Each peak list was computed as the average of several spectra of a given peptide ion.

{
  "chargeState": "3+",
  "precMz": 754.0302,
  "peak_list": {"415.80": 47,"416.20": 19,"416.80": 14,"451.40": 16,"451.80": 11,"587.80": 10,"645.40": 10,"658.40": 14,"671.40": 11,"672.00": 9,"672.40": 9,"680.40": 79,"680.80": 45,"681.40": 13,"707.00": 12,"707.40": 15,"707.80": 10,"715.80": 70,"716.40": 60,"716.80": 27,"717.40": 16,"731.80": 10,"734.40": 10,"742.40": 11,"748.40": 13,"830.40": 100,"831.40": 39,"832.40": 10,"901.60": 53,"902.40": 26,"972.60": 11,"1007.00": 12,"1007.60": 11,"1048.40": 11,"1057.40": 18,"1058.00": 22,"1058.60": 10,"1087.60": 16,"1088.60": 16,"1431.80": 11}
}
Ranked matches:
  TQMSGQVNVEVDAAPQEDLTK | fairly confident, 90%
PTMs: none
Chemical formula: C93H154N26O37S
Intensity explained: 56%
Backbone bonds with an ion: 5 of 20
Annotation: y7 830.40; y7^2 415.80; y8 901.60; y8^2 451.40; y9 972.60; y10 1087.60; y12^2 658.40; b13^2 680.40; b14^2 715.80; b13-18^2 671.40; b14-18^2 707.00; b19^2 or y19-18^2 1007.00; prec-18^3 748.40; y7 isotope 831.40; y8 isotope 902.40

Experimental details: Sampled organism(s): Danio rerio. Fragmentation: CID. MS2 resolution: low (0.5 m/z tolerance).